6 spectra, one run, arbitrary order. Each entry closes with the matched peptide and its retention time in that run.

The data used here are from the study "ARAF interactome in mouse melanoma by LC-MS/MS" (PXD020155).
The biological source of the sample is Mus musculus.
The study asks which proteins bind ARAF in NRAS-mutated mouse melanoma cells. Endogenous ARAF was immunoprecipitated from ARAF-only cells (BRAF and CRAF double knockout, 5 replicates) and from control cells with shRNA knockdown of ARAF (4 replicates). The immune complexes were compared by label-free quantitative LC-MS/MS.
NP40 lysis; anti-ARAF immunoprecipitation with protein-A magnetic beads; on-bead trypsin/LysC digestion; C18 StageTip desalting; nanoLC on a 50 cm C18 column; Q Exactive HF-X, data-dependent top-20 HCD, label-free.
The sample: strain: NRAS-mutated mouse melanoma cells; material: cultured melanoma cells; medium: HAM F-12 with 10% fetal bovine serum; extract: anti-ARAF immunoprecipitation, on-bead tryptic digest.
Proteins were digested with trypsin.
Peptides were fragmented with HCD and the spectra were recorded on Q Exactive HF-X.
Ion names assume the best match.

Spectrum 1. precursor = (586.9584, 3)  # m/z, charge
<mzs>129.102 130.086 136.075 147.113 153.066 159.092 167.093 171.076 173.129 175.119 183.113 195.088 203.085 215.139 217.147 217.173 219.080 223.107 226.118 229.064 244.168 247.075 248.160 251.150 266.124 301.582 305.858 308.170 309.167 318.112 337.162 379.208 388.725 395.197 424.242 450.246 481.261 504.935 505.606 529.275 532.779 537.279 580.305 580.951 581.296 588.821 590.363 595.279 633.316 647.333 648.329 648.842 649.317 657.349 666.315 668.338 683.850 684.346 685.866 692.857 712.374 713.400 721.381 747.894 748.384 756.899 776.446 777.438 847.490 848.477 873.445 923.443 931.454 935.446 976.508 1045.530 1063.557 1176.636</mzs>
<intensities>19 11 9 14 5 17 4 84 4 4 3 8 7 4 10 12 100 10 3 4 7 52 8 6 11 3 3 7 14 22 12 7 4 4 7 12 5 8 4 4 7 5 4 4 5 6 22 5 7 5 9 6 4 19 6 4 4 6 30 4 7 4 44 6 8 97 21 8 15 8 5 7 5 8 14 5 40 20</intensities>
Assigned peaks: y1-H2O (129.102), y1-NH3 (130.086), y1 (147.113), immonium W (159.092), internal-GH-CO (167.093), internal-GH (195.088), internal-MA (203.085), a2 (219.080), b2-H2O (229.064), b2 (247.075), y2 (248.160), internal-HL (251.150), internal-AGH (266.124), internal-GHL (308.170), b3 (318.112), internal-AAGH (337.162), internal-AGHL (379.208), y6++ (388.725), y7++ (424.242), y14+++ (504.935), y10-NH3++ (580.305), p-H2O+++ (580.951), y10++ (588.821), y5 (590.363), y11-NH3++ (648.842), y11++ (657.349), y12++ (685.866), y13-H2O++ (712.374), y13++ (721.381), y14-H2O++ (747.894), y14-NH3++ (748.384), y14++ (756.899), y6 (776.446), y9 (1063.557), y10 (1176.636)
First choice: DMAAGHLSEAWSRVTK 99%
RT: 50.0 min

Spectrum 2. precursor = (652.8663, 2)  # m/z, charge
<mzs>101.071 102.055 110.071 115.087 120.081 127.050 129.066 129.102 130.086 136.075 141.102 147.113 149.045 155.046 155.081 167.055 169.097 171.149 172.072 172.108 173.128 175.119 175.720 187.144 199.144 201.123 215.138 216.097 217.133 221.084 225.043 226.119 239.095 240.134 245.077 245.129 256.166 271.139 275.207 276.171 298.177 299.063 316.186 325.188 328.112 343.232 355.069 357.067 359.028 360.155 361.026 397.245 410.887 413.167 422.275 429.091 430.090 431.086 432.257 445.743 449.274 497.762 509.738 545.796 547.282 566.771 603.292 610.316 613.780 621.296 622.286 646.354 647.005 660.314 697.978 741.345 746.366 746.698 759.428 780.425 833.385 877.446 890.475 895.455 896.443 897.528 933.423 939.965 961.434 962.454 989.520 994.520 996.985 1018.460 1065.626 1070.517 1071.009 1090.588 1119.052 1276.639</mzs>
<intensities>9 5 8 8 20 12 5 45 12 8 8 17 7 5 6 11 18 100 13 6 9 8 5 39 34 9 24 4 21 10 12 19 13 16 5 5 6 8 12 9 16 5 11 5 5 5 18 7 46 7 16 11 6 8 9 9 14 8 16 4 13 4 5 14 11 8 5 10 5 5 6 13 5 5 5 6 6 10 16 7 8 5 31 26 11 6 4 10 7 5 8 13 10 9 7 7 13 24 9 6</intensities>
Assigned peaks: immonium E (102.055), y1-H2O (129.102), y1-NH3 (130.086), y1 (147.113), a2 (187.144), b2 (215.138), b3-H2O (298.177), b3 (316.186), b4-H2O (397.245), y3 (432.257), y7++ (445.743), y9++ (545.796), y4 (547.282), y5 (646.354), y6 (759.428), y7 (890.475), y9 (1090.588)
First choice: TLTVMLVDERK 99%
Another precursor seems to contribute: VVGNPFDSRTEQGPQVDETQFKK [z=4] - b2 (199.144), b3 (256.166), y2 (275.207), y3 (422.275), y6 (780.425), y7 (895.455), y8 (994.520)
RT: 49.1 min

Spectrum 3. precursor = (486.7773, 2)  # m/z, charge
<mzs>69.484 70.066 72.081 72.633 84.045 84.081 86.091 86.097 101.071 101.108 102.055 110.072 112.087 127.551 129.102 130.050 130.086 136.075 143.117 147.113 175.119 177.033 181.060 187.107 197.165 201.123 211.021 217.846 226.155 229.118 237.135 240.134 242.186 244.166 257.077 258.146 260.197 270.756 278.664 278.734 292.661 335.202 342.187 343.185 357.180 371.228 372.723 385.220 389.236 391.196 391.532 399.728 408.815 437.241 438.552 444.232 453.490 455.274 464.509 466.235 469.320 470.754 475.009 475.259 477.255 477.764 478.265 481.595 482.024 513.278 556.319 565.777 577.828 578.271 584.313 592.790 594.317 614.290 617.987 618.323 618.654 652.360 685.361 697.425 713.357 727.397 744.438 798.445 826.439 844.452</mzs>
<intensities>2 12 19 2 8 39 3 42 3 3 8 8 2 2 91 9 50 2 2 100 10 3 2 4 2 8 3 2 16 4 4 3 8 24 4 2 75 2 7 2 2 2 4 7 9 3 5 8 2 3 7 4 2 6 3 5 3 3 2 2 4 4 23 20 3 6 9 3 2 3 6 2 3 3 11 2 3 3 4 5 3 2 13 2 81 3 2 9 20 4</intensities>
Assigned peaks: immonium V (72.081), immonium E-H2O (84.045), immonium K-NH3 (84.081), immonium L/I (86.097), immonium Q (101.071), immonium K (101.108), immonium E (102.055), immonium R-NH3 (112.087), y1-H2O (129.102), y1-NH3 (130.086), y1 (147.113), a2 (201.123), b2 (229.118), y2-H2O (242.186), y2 (260.197), b5++ (292.661), b6++ (357.180), y3-H2O (371.228), y6++ (372.723), b3 (385.220), y3 (389.236), y7++ (437.241), p-H2O++ (477.764), p-NH3++ (478.265), b4 (513.278), a5 (556.319), b5 (584.313), a6 (685.361), b6 (713.357), y6 (744.438), a7 (798.445), b7 (826.439)
First choice: VERQAELK 99%
RT: 17.7 min

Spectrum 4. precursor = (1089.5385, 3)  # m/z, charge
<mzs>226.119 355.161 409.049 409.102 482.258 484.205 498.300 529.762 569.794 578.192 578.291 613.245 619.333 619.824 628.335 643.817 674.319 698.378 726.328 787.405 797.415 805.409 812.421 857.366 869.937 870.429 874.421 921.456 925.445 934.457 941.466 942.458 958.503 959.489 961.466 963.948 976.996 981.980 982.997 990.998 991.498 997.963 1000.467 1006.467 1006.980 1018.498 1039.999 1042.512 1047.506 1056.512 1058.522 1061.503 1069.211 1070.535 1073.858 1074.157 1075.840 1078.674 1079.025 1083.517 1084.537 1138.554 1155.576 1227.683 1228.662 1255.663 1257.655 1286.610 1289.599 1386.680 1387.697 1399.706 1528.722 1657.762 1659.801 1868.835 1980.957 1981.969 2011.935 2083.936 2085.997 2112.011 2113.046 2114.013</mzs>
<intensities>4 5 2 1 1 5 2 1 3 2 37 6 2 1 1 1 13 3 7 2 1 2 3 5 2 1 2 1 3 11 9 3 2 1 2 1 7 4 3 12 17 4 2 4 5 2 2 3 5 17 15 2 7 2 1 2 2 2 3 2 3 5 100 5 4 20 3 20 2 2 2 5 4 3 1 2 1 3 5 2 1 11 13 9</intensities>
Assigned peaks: internal-PQ (226.119), internal-PQE (355.161), internal-PPSSL (482.258), internal-PQEE (484.205), b4 (498.300), y10++ (529.762), b10-H2O++ (569.794), y11++ (578.291), internal-PQEEE (613.245), b11-H2O++ (619.333), b11-NH3++ (619.824), b11++ (628.335), y12++ (643.817), y6 (674.319), b6 (698.378), internal-PQEEEI (726.328), y7 (787.405), b14++ (805.409), b7 (812.421), b15++ (869.937), y8 (874.421), b16-H2O++ (925.445), b16++ (934.457), b8 (941.466), y9 (961.466), b17-H2O++ (981.980), b17++ (990.998), b17++ iso1 (991.498), y18-NH3++ (997.963), y18++ (1006.467), b18-H2O++ (1047.506), b18++ (1056.512), y10 (1058.522), p-H2O+++ (1083.517), y11-NH3 (1138.554), y11 (1155.576), b11 (1255.663), y12 (1286.610), y13 (1399.706), y14 (1528.722), y15 (1657.762), b17 (1980.957), b17 iso1 (1981.969), y18 (2011.935), b18 (2112.011)
First choice: VRIEAENEKSVPQEEEIMPPSSLPSNNSR 99%
RT: 52.8 min

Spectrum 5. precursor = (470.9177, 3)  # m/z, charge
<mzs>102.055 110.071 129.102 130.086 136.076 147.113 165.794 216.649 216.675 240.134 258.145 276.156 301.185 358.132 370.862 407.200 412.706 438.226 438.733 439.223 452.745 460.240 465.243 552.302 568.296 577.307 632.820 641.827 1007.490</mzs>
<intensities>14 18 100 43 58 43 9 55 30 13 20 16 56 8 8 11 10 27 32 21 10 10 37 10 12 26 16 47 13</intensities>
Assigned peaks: immonium E (102.055), y1-H2O (129.102), y1-NH3 (130.086), immonium Y (136.076), y1 (147.113), b2-H2O (240.134), b2 (258.145), y2 (276.156), y3 (439.223), p-NH3+++ (465.243), y4 (552.302), b9++ (568.296), y9++ (577.307), b10++ (632.820), y10++ (641.827)
First choice: KEFRNPSIYEK 99%
RT: 24.7 min

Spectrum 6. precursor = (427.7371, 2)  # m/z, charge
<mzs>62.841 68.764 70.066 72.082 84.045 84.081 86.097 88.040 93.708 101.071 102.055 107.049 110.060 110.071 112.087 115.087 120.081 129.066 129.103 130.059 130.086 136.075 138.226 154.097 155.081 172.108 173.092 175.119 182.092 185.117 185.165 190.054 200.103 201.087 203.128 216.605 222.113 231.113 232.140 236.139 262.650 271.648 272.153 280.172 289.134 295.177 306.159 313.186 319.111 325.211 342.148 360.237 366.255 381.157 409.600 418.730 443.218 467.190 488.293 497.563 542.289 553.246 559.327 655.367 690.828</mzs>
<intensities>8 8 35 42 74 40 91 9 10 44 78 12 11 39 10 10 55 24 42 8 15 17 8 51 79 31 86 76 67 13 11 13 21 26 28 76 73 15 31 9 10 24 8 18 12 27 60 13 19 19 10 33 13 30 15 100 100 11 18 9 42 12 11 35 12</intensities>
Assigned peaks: immonium V (72.082), immonium Q-NH3 (84.045), immonium L/I (86.097), a1 (101.071), immonium H (110.071), immonium R-NH3 (112.087), a2 (172.108), y1 (175.119), b2-H2O (182.092), b2 (200.103), y4++ (271.648), y2-NH3 (289.134), b3-H2O (295.177), y2 (306.159), b3 (313.186), p-H2O++ (418.730), y3 (443.218), y4 (542.289), y5 (655.367)
First choice: QALVHMR 99%
RT: 23.5 min